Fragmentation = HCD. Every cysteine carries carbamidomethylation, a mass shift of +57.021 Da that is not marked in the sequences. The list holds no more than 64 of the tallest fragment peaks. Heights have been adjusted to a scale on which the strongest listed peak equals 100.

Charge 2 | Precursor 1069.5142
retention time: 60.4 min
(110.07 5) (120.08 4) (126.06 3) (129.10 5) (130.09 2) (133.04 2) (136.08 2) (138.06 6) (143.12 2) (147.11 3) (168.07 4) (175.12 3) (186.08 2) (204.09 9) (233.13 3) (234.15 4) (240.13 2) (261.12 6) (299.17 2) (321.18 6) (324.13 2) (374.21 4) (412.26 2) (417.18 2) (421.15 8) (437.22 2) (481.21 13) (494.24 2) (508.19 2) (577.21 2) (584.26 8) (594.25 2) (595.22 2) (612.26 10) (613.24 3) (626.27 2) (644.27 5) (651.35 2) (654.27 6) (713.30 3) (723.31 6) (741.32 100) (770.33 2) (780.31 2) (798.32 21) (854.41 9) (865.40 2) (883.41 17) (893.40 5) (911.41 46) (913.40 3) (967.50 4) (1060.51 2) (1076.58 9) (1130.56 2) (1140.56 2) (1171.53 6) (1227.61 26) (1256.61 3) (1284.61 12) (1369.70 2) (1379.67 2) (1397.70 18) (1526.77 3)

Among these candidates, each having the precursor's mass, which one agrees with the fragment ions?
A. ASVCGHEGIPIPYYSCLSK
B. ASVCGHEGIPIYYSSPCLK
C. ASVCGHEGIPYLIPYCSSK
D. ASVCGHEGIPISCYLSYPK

Option C.

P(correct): 90%
What each peak is:
147.11: y1
234.15: y2
321.18: y3
481.21: y4
644.27: y5
741.32: y6
854.41: y7
967.50: y8
1130.56: y9
1227.61: y10
1526.77: y13
612.26: b6
798.32: b8
911.41: b9
1171.53: b11
1284.61: b12
1397.70: b13
129.10: y1-H2O
130.09: y1-NH3
723.31: y6-H2O
240.13: b3-H2O
594.25: b6-H2O
780.31: b8-H2O
893.40: b9-H2O
1379.67: b13-H2O
584.26: a6
770.33: a8
883.41: a9
1256.61: a12
1369.70: a13
1060.51: prec-H2O 2+
233.13: int(PY-CO)
261.12: int(PY)
324.13: int(GHE)
374.21: int(IPY)
421.15: int(PYC)
437.22: int(HEGI)
508.19: int(PYCS)
595.22: int(PYCSS)
110.07: imm H
133.04: imm C(cam)
136.08: imm Y